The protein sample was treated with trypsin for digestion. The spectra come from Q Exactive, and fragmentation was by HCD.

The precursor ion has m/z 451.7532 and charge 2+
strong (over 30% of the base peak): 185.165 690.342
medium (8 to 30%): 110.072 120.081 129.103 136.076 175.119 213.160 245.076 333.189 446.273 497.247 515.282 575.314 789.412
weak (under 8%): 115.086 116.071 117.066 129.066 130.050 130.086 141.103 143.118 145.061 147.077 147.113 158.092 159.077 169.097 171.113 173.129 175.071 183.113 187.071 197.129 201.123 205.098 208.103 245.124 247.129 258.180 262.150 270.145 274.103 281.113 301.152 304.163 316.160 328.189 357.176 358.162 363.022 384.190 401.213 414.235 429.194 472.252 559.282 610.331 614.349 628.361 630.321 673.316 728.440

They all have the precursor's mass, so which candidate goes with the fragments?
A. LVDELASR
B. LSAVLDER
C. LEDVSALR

Candidate A. Matched b and y ion counts: 9 for A, 4 for B and 4 for C.

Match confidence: 99%
Fragment assignments: 158.092 y_1-NH3 | 159.077 int(AS) | 175.119 y_1 | 185.165 a_2 | 213.160 b_2 | 245.076 int(DE) | 245.124 y_2-NH3 | 262.150 y_2 | 316.160 y_3-NH3 | 328.189 b_3 | 333.189 y_3 | 358.162 int(DEL) | 446.273 y_4 | 575.314 y_5 | 673.316 y_6-NH3 | 690.342 y_6 | 789.412 y_7